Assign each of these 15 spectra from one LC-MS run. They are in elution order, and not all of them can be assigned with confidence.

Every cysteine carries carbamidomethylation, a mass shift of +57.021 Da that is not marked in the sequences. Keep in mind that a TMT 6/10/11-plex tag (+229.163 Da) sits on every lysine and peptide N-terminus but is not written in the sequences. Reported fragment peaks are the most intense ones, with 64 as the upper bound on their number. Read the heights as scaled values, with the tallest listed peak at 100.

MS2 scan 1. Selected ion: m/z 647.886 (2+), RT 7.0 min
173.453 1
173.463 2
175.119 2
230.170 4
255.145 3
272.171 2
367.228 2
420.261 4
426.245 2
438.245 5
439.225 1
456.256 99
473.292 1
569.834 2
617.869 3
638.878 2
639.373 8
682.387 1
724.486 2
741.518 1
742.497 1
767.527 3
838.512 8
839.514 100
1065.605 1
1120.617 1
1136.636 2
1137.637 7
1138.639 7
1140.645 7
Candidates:
1. HKDPSPR, probability 0.99
Chemical formula: C51[13C]8H97N15[15N]2O15
Share of listed intensity explained: 81%
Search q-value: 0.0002
Protein's organism: Homo sapiens
Observed mass: 1293.757 Da
Fragment annotation: 175.119: y1; 272.171: y2; 456.256: y4; 367.228: b1; 724.486: b2; 839.514: b3; 255.145: y2-NH3; 438.245: y4-H2O; 439.225: y4-NH3; 638.878: parent-H2O^2; 639.373: parent-NH3^2; 473.292: internal-KD; 230.170: cleaved tag

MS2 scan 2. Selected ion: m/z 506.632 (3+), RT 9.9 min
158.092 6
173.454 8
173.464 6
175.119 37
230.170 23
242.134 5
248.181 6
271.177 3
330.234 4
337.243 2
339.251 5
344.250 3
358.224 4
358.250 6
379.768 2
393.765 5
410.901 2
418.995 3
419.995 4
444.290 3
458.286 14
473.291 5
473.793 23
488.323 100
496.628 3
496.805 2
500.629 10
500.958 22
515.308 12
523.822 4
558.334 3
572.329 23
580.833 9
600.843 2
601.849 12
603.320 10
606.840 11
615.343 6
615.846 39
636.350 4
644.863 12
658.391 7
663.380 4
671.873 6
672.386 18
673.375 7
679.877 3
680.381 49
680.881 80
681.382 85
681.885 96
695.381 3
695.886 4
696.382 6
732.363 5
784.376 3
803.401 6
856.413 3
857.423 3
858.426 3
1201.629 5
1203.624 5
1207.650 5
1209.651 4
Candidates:
1. QKAENNSLR, probability 0.99
Chemical formula: C58[13C]8H114N18[15N]2O20
Share of listed intensity explained: 31%
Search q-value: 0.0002
Protein's organism: Homo sapiens
Observed mass: 1516.874 Da
Fragment annotation: 175.119: y1; 603.320: y5; 732.363: y6; 803.401: y7; 580.833: y8^2; 358.224: b1; 358.250: b2^2; 393.765: b3^2; 458.286: b4^2; 515.308: b5^2; 572.329: b6^2; 615.846: b7^2; 672.386: b8^2; 158.092: y1-NH3; 271.177: y2-NH3; 606.840: b7-H2O^2; 663.380: b8-H2O^2; 330.234: a1; 500.629: parent-H2O^3; 500.958: parent-NH3^3; 230.170: cleaved tag

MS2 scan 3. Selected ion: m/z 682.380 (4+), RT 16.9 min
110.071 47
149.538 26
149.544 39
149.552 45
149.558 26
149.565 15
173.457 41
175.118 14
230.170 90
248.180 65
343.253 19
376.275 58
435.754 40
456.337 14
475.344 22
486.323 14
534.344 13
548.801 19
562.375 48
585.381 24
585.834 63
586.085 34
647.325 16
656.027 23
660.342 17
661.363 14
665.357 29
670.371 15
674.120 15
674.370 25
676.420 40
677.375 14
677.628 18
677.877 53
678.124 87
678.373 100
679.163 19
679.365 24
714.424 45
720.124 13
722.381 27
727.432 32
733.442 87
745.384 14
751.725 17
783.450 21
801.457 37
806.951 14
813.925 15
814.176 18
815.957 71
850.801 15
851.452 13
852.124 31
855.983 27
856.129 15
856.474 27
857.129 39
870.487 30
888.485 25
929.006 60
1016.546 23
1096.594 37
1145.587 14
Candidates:
1. ILEESSQEQKPEHGNSVK, probability 0.99
Chemical formula: C109[13C]12H199N28[15N]3O39
Share of listed intensity explained: 60%
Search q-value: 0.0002
Protein's organism: Homo sapiens
Observed mass: 2725.491 Da
Fragment annotation: 376.275: y1; 475.344: y2; 562.375: y3; 676.420: y4; 733.442: y5; 435.754: y6^2; 1096.594: y8; 548.801: y8^2; 727.432: y9^2; 855.983: y11^2; 343.253: b1; 456.337: b2; 585.381: b3; 714.424: b4; 801.457: b5; 888.485: b6; 1016.546: b7; 1145.587: b8; 815.957: b10^2; 929.006: b12^2; 665.357: b13^3; 722.381: b15^3; 783.450: b5-H2O; 806.951: b10-H2O^2; 677.877: parent-H2O^4; 678.124: parent-NH3^4; 486.323: internal-QK; 110.071: imm H; 230.170: cleaved tag; 678.373: parent-NH3^4 M+1

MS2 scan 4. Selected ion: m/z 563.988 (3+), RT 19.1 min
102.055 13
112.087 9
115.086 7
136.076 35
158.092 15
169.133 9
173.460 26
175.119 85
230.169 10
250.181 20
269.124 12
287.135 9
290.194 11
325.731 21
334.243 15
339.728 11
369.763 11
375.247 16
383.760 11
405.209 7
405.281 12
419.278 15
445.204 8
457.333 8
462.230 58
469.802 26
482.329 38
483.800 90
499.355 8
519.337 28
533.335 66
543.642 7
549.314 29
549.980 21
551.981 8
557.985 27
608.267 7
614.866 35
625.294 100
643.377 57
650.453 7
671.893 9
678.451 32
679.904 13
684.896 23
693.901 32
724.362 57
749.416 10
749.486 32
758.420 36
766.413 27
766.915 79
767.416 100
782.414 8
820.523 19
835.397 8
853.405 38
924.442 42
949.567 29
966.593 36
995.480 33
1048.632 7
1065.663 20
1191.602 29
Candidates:
1. LRPVAAEVYGTER, probability 0.99
Chemical formula: C72[13C]4H125N20[15N]O22
Share of listed intensity explained: 72%
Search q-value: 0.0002
Protein's organism: Homo sapiens
Observed mass: 1688.942 Da
Fragment annotation: 175.119: y1; 405.209: y3; 462.230: y4; 625.294: y5; 724.362: y6; 853.405: y7; 924.442: y8; 995.480: y9; 1191.602: y11; 499.355: b2; 250.181: b2^2; 383.760: b5^2; 419.278: b6^2; 966.593: b7; 483.800: b7^2; 1065.663: b8; 533.335: b8^2; 614.866: b9^2; 643.377: b10^2; 693.901: b11^2; 758.420: b12^2; 158.092: y1-NH3; 287.135: y2-NH3; 445.204: y4-NH3; 608.267: y5-NH3; 835.397: y7-H2O; 482.329: b2-NH3; 290.194: b3-NH3^2; 678.451: b4-NH3; 339.728: b4-NH3^2; 749.486: b5-NH3; 375.247: b5-NH3^2; 820.523: b6-NH3; 949.567: b7-NH3; 1048.632: b8-NH3; 684.896: b11-H2O^2; 749.416: b12-H2O^2; 557.985: parent-H2O^3; 102.055: imm E; 112.087: imm R-NH3; 136.076: imm Y; 230.169: cleaved tag

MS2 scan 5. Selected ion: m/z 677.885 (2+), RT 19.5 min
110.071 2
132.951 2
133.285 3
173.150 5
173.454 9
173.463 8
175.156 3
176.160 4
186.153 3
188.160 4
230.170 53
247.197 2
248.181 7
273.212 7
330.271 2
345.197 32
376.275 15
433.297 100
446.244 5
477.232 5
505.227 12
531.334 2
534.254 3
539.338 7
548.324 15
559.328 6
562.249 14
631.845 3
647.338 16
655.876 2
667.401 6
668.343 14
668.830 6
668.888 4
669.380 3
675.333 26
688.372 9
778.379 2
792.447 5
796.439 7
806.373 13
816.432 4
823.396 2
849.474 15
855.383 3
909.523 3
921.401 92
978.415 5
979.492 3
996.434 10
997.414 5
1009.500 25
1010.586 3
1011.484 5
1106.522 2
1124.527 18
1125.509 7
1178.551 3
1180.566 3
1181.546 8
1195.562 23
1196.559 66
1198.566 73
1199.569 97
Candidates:
1. DTIEQYK, probability 0.90
Chemical formula: C55[13C]8H101N11[15N]2O19
Share of listed intensity explained: 16%
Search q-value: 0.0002
Protein's organism: Homo sapiens
Observed mass: 1353.755 Da
Fragment annotation: 376.275: y1; 539.338: y2; 667.401: y3; 796.439: y4; 909.523: y5; 345.197: b1; 446.244: b2; 559.328: b3; 688.372: b4; 816.432: b5; 979.492: b6; 531.334: a3; 230.170: cleaved tag
Likely interfering peptide: DCGIMDGK/2 at m/z 677.35, with 433.297: y2; 505.227: b2; 548.324: y3; 562.249: b3; 675.333: b4; 792.447: y5; 806.373: b5; 849.474: y6; 921.401: b6; 978.415: b7; 1009.500: y7

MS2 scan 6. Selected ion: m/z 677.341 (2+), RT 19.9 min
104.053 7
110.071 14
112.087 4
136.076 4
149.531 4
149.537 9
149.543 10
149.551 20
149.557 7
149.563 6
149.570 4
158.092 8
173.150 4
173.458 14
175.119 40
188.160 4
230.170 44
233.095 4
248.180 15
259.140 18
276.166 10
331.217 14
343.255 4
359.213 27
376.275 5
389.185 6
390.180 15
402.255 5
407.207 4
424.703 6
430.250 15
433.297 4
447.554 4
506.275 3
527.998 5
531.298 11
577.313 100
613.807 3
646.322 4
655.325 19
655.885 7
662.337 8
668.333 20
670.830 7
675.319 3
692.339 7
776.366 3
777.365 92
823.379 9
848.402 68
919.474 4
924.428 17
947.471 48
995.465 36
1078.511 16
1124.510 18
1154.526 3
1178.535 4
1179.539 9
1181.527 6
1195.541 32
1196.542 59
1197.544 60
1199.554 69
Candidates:
1. EATMDAVMTR, probability 0.99
Chemical formula: C52[13C]4H97N14[15N]O19S2
Share of listed intensity explained: 59%
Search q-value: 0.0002
Protein's organism: Homo sapiens
Observed mass: 1352.667 Da
Fragment annotation: 175.119: y1; 276.166: y2; 407.207: y3; 506.275: y4; 577.313: y5; 692.339: y6; 823.379: y7; 924.428: y8; 995.465: y9; 359.213: b1; 430.250: b2; 531.298: b3; 662.337: b4; 777.365: b5; 848.402: b6; 947.471: b7; 1078.511: b8; 158.092: y1-NH3; 259.140: y2-NH3; 390.180: y3-NH3; 675.319: y6-NH3; 331.217: a1; 402.255: a2; 919.474: a7; 668.333: parent-H2O^2; 233.095: internal-TM; 104.053: imm M; 112.087: imm R-NH3; 230.170: cleaved tag

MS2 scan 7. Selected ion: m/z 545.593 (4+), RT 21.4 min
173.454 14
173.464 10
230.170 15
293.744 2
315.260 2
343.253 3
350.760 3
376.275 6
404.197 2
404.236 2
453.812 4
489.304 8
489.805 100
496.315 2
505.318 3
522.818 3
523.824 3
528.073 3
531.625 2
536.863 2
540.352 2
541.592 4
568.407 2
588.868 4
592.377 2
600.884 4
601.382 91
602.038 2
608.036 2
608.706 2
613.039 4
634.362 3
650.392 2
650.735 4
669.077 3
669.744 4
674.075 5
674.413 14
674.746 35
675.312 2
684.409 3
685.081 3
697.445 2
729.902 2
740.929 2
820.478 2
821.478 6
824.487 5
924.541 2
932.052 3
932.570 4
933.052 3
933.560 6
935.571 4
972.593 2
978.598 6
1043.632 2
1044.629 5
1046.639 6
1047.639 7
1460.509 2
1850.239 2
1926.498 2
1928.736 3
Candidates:
1. IKYDPLKEEK, probability 0.99
Chemical formula: C90[13C]16H175N17[15N]4O26
Share of listed intensity explained: 53%
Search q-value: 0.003
Protein's organism: Homo sapiens
Observed mass: 2178.343 Da
Fragment annotation: 376.275: y1; 505.318: y2; 634.362: y3; 496.315: y4^2; 601.382: y6^2; 613.039: y9^3; 343.253: b1; 350.760: b2^2; 978.598: b4; 489.805: b4^2; 602.038: b9^3; 592.377: y6-H2O^2; 315.260: a1; 697.445: internal-PLKE; 230.170: cleaved tag

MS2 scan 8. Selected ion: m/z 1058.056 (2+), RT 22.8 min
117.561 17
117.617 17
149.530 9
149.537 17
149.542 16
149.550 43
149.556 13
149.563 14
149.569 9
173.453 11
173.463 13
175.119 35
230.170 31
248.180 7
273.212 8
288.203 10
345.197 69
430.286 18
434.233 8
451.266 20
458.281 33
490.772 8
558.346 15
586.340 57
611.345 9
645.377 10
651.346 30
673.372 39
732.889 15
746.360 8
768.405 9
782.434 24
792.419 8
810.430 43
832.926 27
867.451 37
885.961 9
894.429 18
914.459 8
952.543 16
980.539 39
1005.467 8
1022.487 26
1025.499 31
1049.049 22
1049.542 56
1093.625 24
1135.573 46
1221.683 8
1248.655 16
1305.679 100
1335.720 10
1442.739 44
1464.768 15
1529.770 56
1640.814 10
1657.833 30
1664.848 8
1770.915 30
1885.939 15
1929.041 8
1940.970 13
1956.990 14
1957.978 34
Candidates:
1. DIQSHGIIQNEAEYLR, probability 0.99
Chemical formula: C89[13C]4H148N25[15N]O30
Share of listed intensity explained: 77%
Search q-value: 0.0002
Protein's organism: Homo sapiens
Observed mass: 2114.097 Da
Fragment annotation: 175.119: y1; 288.203: y2; 451.266: y3; 651.346: y5; 894.429: y7; 1022.487: y8; 1135.573: y9; 1248.655: y10; 1305.679: y11; 1442.739: y12; 1529.770: y13; 1657.833: y14; 1770.915: y15; 885.961: y15^2; 345.197: b1; 458.281: b2; 586.340: b3; 673.372: b4; 810.430: b5; 867.451: b6; 980.539: b7; 1093.625: b8; 1221.683: b9; 611.345: b9^2; 1335.720: b10; 1464.768: b11; 732.889: b11^2; 768.405: b12^2; 1664.848: b13; 832.926: b13^2; 914.459: b14^2; 1005.467: y8-NH3; 1640.814: y14-NH3; 792.419: b5-H2O; 430.286: a2; 558.346: a3; 645.377: a4; 782.434: a5; 952.543: a7; 1049.049: parent-H2O^2; 1049.542: parent-NH3^2; 230.170: cleaved tag

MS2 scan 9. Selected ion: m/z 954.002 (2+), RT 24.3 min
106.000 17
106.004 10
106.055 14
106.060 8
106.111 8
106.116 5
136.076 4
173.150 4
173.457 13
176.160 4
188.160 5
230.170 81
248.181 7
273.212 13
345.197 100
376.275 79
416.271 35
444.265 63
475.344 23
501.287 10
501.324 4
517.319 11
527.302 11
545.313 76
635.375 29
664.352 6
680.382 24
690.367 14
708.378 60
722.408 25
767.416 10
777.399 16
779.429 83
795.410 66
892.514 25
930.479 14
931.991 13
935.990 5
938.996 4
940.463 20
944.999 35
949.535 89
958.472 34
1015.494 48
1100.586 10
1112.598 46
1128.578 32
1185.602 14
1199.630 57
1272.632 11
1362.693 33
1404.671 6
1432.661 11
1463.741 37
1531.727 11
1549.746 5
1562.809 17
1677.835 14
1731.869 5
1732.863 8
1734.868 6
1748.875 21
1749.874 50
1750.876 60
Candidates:
1. DVTYSYGLGSCVK, probability 0.99
Chemical formula: C79[13C]8H137N17[15N]2O26S
Share of listed intensity explained: 81%
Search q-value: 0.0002
Protein's organism: Homo sapiens
Observed mass: 1905.989 Da
Fragment annotation: 376.275: y1; 475.344: y2; 635.375: y3; 722.408: y4; 779.429: y5; 892.514: y6; 949.535: y7; 1112.598: y8; 1199.630: y9; 1362.693: y10; 1463.741: y11; 1562.809: y12; 345.197: b1; 444.265: b2; 545.313: b3; 708.378: b4; 795.410: b5; 958.472: b6; 1015.494: b7; 1128.578: b8; 1185.602: b9; 1272.632: b10; 1432.661: b11; 1531.727: b12; 527.302: b3-H2O; 690.367: b4-H2O; 777.399: b5-H2O; 940.463: b6-H2O; 416.271: a2; 517.319: a3; 680.382: a4; 767.416: a5; 930.479: a6; 1100.586: a8; 1404.671: a11; 944.999: parent-H2O^2; 136.076: imm Y; 230.170: cleaved tag

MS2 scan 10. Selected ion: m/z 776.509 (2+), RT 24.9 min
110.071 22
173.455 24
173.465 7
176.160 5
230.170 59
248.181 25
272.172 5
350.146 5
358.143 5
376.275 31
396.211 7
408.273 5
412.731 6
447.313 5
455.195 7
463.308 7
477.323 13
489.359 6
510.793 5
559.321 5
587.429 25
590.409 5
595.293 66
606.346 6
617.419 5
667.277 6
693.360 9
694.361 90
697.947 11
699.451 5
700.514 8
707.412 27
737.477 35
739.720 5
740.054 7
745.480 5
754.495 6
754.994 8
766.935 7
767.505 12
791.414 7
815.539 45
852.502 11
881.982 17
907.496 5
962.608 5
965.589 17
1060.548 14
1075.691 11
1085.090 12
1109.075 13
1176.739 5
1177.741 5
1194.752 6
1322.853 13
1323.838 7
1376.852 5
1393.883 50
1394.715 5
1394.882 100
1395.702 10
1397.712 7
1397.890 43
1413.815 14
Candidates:
1. KIDFLTK, probability 0.99
Chemical formula: C65[13C]12H129N12[15N]3O17
Share of listed intensity explained: 28%
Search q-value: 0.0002
Protein's organism: Homo sapiens
Observed mass: 1551.003 Da
Fragment annotation: 376.275: y1; 477.323: y2; 590.409: y3; 737.477: y4; 852.502: y5; 965.589: y6; 587.429: b1; 700.514: b2; 815.539: b3; 962.608: b4; 1075.691: b5; 1176.739: b6; 767.505: parent-H2O^2; 230.170: cleaved tag; 1177.741: b6 M+1

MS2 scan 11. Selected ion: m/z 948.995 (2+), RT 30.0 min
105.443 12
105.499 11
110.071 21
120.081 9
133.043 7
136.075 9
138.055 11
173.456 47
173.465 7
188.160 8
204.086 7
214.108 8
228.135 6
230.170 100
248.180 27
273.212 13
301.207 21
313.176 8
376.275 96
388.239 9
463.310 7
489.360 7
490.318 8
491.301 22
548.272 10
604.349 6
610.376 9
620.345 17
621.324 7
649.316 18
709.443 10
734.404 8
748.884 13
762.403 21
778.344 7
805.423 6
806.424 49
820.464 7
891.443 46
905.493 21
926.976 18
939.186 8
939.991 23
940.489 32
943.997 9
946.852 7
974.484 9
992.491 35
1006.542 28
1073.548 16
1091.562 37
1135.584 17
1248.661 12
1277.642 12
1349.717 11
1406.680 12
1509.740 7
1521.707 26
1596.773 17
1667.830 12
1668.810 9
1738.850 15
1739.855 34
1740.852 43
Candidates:
1. ASCTLETVWEDK, probability 0.99
Chemical formula: C77[13C]8H135N17[15N]2O27S
Share of listed intensity explained: 64%
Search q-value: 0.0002
Protein's organism: Homo sapiens
Observed mass: 1895.975 Da
Fragment annotation: 376.275: y1; 491.301: y2; 620.345: y3; 806.424: y4; 905.493: y5; 1006.542: y6; 1135.584: y7; 1248.661: y8; 1349.717: y9; 1509.740: y10; 1596.773: y11; 301.207: b1; 388.239: b2; 548.272: b3; 649.316: b4; 762.403: b5; 891.443: b6; 992.491: b7; 1091.562: b8; 1277.642: b9; 1406.680: b10; 1521.707: b11; 974.484: b7-H2O; 1073.548: b8-H2O; 273.212: a1; 621.324: a4; 734.404: a5; 939.991: parent-H2O^2; 940.489: parent-NH3^2; 133.043: imm C(cam); 230.170: cleaved tag

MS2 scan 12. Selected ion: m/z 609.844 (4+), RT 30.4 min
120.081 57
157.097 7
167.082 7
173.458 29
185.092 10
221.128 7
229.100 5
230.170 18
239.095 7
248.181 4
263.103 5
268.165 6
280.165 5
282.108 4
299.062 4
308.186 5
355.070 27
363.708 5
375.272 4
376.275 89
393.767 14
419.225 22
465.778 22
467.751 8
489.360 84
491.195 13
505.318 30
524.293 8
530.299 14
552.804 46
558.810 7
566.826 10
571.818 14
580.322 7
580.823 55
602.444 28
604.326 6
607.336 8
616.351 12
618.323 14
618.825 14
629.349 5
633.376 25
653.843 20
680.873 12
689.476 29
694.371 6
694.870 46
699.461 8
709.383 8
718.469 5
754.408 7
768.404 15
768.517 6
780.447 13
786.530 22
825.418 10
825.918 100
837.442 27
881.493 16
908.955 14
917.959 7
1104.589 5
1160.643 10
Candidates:
1. MKPDETPMFDPSLLK, probability 0.99
Chemical formula: C102[13C]12H185N20[15N]3O30S2
Share of listed intensity explained: 62%
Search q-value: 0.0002
Protein's organism: Homo sapiens
Observed mass: 2435.347 Da
Fragment annotation: 376.275: y1; 489.360: y2; 602.444: y3; 689.476: y4; 786.530: y5; 393.767: y5^2; 718.469: b2; 465.778: b4^2; 530.299: b5^2; 1160.643: b6; 580.823: b6^2; 629.349: b7^2; 694.870: b8^2; 768.404: b9^2; 825.918: b10^2; 917.959: b12^2; 768.517: y5-H2O; 680.873: y10-NH3^2; 571.818: b6-H2O^2; 908.955: b12-H2O^2; 157.097: internal-PS-CO; 167.082: internal-PS-H2O; 185.092: internal-PS; 229.100: internal-PM; 263.103: internal-FD; 491.195: internal-PMFD; 120.081: imm F; 230.170: cleaved tag

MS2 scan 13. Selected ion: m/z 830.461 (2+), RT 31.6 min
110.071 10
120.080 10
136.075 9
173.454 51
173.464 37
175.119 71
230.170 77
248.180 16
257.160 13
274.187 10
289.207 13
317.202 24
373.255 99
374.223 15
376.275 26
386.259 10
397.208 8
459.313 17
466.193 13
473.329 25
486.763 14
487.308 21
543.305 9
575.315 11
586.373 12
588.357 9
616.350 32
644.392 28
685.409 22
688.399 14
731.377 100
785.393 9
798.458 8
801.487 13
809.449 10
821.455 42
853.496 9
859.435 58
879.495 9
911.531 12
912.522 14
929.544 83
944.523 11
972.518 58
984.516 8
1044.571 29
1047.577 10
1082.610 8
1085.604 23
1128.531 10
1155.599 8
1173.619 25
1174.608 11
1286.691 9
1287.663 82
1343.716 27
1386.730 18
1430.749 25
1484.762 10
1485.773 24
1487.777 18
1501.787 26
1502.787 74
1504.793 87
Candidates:
1. SGLEDQLLSDVVR, probability 0.99
Chemical formula: C68[13C]4H123N18[15N]O25
Share of listed intensity explained: 61%
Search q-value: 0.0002
Protein's organism: Homo sapiens
Observed mass: 1658.907 Da
Fragment annotation: 175.119: y1; 274.187: y2; 373.255: y3; 575.315: y5; 688.399: y6; 801.487: y7; 929.544: y8; 1044.571: y9; 1173.619: y10; 1286.691: y11; 1343.716: y12; 317.202: b1; 374.223: b2; 487.308: b3; 616.350: b4; 731.377: b5; 859.435: b6; 972.518: b7; 1085.604: b8; 1287.663: b10; 1386.730: b11; 257.160: y2-NH3; 911.531: y8-H2O; 912.522: y8-NH3; 1155.599: b9-NH3; 289.207: a1; 459.313: a3; 588.357: a4; 944.523: a7; 821.455: parent-H2O^2; 230.170: cleaved tag

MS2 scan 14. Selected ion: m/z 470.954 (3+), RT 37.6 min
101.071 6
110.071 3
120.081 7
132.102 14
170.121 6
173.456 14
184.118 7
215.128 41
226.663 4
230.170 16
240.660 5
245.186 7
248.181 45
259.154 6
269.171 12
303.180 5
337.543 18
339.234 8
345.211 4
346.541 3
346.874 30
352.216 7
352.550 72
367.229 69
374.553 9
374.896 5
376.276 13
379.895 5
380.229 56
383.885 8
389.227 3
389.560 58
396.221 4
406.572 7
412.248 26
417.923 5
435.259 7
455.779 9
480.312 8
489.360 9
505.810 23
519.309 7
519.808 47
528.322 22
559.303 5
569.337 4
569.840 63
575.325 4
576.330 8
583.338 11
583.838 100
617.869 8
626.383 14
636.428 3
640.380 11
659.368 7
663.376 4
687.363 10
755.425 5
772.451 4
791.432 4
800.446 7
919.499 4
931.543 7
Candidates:
1. HLELANQK, probability 0.75
2. none of these, probability 0.25
Observed mass: 1409.840 Da
Fragment annotation: 376.276: y1; 345.211: y4^2; 931.543: y6; 367.229: b1; 184.118: b1^2; 480.312: b2; 240.660: b2^2; 339.234: a1; 101.071: imm Q; 110.071: imm H; 230.170: cleaved tag

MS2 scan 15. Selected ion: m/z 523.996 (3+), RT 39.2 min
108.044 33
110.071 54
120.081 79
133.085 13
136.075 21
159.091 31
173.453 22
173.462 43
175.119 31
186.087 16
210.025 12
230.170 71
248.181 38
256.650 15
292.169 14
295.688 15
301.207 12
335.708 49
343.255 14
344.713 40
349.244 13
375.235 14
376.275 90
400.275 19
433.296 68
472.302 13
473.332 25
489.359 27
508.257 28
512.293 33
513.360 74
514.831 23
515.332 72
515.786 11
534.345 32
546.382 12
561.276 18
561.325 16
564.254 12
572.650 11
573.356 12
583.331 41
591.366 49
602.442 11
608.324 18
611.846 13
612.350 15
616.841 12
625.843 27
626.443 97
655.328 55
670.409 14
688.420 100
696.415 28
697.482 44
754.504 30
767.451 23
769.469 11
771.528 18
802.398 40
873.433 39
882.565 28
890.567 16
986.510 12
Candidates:
1. AVLIAGQPGTGK, probability 0.99
Chemical formula: C65[13C]8H126N16[15N]2O19
Share of listed intensity explained: 42%
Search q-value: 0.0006
Protein's organism: Homo sapiens
Observed mass: 1568.966 Da
Fragment annotation: 376.275: y1; 433.296: y2; 534.345: y3; 591.366: y4; 688.420: y5; 344.713: y5^2; 301.207: b1; 400.275: b2; 513.360: b3; 626.443: b4; 697.482: b5; 754.504: b6; 882.565: b7; 573.356: y4-H2O; 670.409: y5-H2O; 335.708: y5-H2O^2; 230.170: cleaved tag

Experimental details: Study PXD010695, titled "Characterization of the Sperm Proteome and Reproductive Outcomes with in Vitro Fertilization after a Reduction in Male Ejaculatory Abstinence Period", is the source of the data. The sample was sourced from Homo sapiens. Conditions of this sample: material: sperm from semen; clinical group: normal. Proteins were subjected to digestion with trypsin. Instrument and fragmentation method: Orbitrap Fusion, HCD.